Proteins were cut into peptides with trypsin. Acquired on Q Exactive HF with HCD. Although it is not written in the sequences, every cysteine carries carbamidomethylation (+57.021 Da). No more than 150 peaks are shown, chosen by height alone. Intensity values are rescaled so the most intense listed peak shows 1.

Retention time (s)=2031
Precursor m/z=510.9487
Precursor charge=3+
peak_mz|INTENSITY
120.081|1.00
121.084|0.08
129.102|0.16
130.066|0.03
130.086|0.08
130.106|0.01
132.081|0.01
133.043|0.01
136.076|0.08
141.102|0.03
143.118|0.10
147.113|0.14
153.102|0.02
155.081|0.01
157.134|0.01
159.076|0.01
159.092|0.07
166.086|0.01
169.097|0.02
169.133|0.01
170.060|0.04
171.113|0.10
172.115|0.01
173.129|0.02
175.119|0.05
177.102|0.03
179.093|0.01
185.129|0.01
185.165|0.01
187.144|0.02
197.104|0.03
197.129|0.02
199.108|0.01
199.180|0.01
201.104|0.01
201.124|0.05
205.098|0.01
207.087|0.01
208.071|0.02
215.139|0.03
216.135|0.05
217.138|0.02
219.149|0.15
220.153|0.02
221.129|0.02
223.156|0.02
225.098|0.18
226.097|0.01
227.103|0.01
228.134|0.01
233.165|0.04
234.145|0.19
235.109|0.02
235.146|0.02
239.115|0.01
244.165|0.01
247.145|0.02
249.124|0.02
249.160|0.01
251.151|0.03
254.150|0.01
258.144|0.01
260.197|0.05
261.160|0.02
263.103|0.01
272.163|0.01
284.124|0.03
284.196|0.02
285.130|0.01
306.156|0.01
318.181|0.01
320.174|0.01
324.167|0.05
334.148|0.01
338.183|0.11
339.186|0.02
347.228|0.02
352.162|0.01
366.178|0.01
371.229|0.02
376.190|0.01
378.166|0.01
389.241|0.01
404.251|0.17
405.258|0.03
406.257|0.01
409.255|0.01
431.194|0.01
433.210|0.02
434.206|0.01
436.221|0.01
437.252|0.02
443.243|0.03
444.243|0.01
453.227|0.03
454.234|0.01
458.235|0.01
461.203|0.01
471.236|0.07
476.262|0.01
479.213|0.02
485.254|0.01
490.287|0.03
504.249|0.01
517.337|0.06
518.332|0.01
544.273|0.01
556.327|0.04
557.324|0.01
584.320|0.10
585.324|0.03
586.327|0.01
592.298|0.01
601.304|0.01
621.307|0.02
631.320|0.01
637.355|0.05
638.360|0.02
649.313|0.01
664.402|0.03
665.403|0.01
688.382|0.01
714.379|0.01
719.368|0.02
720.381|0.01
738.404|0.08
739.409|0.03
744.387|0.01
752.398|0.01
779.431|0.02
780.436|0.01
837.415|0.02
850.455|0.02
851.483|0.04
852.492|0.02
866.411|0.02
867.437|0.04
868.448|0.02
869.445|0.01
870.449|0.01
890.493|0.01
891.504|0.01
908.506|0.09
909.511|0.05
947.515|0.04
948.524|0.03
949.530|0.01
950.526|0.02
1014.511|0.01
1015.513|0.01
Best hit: FVSHLPADFIGISK [near certain]
PTMs: none
Precursor error: +0.0 ppm
Bond coverage: 10 of 13
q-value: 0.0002
Precursor neutral mass: 1529.824 Da
Order not shown by the fragments: F1-V2, S3-H4, P6-A7
Ion assignments:
120.08,immonium F
234.15,y2
225.10,SH internal
404.25,y4
129.10,y1-H2O
219.15,a2
147.11,y1
338.18,SHL internal
584.32,b5
130.09,y1-NH3
121.08,immonium F M+1
471.24,b4
517.34,y5
201.12,IS internal
324.17,VSH internal
216.14,y2-H2O
947.52,y9
556.33,a5
233.17,FI-CO internal
867.44,b8
197.10,SH-CO internal
443.24,a4
141.10,PA-CO internal
405.26,y4 M+1
585.32,b5 M+1
948.52,y9 M+1
284.12,PAD internal
251.15,HL internal
664.40,y6
453.23,b4-H2O
223.16,HL-CO internal
437.25,VSHL internal
779.43,y7
347.23,y3
371.23,IGIS internal
235.15,y2 M+1
247.15,b2
235.11,DF-CO internal
220.15,a2 M+1
169.10,PA internal
339.19,SHL internal M+1
173.13,IS-CO internal
261.16,FI internal
433.21,DFIG internal
217.14,y2-H2O M+1
868.45,b8 M+1
950.53,y9 M+3
306.16,VSH-H2O internal
949.53,y9 M+2
258.14,GIS internal
431.19,PADF internal
780.44,y7 M+1
320.17,SHL-H2O internal
318.18,FIG internal
869.45,b8 M+2
1014.51,b9
130.11,y1-H2O M+1
444.24,a4 M+1
586.33,b5 M+2
285.13,PAD internal M+1
207.09,SH-H2O internal
263.10,DF internal
544.27,PADFI internal
1015.51,b9 M+1
376.19,DFI internal
870.45,b8 M+3
665.40,y6 M+1
454.23,b4-H2O M+1
Probable co-eluting peptide: LGLTFTEIK/2 at m/z 511.30, with b2 171.11, y2 260.20, b3 284.20, y3 389.24, y4 490.29, y5 637.36, y6 738.40, y7 851.48, y8 908.51